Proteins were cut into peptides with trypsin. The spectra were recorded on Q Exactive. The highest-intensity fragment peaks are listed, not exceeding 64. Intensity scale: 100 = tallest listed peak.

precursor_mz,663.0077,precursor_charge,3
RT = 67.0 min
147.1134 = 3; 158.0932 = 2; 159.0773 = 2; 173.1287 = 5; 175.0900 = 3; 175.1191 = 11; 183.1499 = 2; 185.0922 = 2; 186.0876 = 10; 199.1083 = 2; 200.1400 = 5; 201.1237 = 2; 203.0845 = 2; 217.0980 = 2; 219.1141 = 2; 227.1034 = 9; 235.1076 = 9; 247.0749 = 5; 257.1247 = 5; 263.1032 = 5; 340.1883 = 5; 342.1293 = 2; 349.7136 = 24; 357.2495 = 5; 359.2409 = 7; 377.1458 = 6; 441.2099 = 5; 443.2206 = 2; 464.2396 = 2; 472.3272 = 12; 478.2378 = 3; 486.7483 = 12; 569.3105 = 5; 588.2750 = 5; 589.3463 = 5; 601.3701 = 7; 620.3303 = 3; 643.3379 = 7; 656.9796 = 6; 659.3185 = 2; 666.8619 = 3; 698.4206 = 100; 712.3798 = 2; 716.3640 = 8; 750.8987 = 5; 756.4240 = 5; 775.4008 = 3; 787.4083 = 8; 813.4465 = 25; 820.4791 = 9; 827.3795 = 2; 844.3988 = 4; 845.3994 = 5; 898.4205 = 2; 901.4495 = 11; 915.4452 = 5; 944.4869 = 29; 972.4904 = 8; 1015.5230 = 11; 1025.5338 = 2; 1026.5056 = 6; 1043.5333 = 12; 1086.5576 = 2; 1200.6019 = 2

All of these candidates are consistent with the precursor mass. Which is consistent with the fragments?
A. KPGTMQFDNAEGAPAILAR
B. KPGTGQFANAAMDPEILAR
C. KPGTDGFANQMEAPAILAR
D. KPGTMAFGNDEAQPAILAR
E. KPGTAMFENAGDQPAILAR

B

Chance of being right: 0.99
Fragment annotation:
mz,ion
158.0932,y1-17
159.0773,internal GT
175.0900,internal AM-28
175.1191,y1
186.0876,internal GQ
199.1083,internal PE-28
203.0845,internal AM
219.1141,internal FA
227.1034,internal PE
247.0749,internal MD
257.1247,internal ANA
340.1883,internal PEI
342.1293,internal DPE
349.7136,y6(2+)
359.2409,y3
441.2099,internal PGTGQ
464.2396,y8-17(2+)
472.3272,y4
478.2378,b10-17(2+)
486.7483,b10(2+)
569.3105,b6
588.2750,internal PGTGQF
601.3701,y5
698.4206,y6
716.3640,b7
787.4083,b8
813.4465,y7
844.3988,y16-17(2+)
901.4495,b9
944.4869,y8
972.4904,b10
1015.5230,y9
1026.5056,b11-17
1043.5333,b11
1086.5576,y10
1200.6019,y11